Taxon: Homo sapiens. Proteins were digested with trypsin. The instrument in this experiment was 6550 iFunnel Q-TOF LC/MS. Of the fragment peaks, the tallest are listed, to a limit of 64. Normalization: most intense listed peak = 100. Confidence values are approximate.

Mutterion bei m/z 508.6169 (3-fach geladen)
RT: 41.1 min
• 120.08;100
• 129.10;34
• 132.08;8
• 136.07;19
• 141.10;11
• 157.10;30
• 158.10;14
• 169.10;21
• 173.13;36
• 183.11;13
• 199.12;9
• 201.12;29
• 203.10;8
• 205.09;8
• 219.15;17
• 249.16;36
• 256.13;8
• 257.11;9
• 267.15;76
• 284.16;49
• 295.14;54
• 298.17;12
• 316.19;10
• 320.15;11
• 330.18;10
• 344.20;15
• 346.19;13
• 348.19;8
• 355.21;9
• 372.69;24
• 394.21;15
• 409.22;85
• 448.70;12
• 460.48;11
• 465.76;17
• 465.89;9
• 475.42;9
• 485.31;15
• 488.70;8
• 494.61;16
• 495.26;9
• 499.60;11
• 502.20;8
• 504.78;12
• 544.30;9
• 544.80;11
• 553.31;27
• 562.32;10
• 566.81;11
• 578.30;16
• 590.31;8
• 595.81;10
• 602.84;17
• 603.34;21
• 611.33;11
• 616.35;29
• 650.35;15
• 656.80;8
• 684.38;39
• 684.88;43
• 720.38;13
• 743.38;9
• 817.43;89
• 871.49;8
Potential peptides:
  [Carbamyl]-LYVPHSLWPQIK	75%
Fragment assignments:
485.31	y4
871.49	y7
504.78	y8 2+
553.31	y9 2+
602.84	y10 2+
684.38	y11 2+
157.10	b1
544.30	y9-H2O 2+
129.10	a1
136.07	Imm-Y
544.80	y9-H2O 2+ 13C
603.34	y10 2+ 13C
684.88	y11 2+ 13C